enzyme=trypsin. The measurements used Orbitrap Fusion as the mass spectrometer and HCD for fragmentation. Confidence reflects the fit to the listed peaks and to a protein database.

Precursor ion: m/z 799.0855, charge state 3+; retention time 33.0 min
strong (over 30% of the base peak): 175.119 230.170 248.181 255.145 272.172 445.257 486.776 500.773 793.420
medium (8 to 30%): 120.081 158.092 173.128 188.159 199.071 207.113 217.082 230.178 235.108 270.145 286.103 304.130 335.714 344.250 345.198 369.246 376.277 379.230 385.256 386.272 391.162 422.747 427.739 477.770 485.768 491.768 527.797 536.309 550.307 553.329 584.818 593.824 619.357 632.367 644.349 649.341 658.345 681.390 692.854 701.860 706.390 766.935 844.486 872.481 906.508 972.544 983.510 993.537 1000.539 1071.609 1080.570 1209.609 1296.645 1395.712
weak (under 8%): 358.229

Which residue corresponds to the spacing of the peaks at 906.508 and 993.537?
Taking the difference yields 87.029, in agreement with serine (S), residue mass 87.032.

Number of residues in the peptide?
It has 20 residues.

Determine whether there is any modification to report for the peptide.
Yes, it is modified: a TMT 6/10/11-plex tag on the N-terminus.

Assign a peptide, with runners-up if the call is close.
(+229.16)-RPSQSSQVSESSLSSFSLPR, probability 0.99

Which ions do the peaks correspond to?
120.081 = Imm-F, 158.092 = y1-NH3, 175.119 = y1, 199.071 = int. SE-H2O, 207.113 = int. SF-CO, 217.082 = int. SE, 230.170 = whole tag, 235.108 = int. SF, 255.145 = y2-NH3, 272.172 = y2, 385.256 = y3, 386.272 = b1, 427.739 = b6-H2O²⁺, 491.768 = b7-H2O²⁺, 500.773 = b7²⁺, 550.307 = b8²⁺, 553.329 = b3-NH3, 584.818 = b9-H2O²⁺, 593.824 = b9²⁺, 619.357 = y5, 649.341 = b10-H2O²⁺, 658.345 = b10²⁺, 681.390 = b4-NH3, 692.854 = b11-H2O²⁺, 701.860 = b11²⁺, 706.390 = y6, 793.420 = y7, 844.486 = a6, 872.481 = b6, 906.508 = y8, 972.544 = a7, 983.510 = b7-NH3, 993.537 = y9, 1000.539 = b7, 1080.570 = y10, 1209.609 = y11, 1296.645 = y12, 1395.712 = y13

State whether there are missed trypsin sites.
No site was missed.

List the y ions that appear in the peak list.
y1, y2, y3, y5, y6, y7, y8, y9, y10, y11, y12 and y13.

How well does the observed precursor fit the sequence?
The calculated m/z comes out at 799.0853, for an error of +0.2 ppm.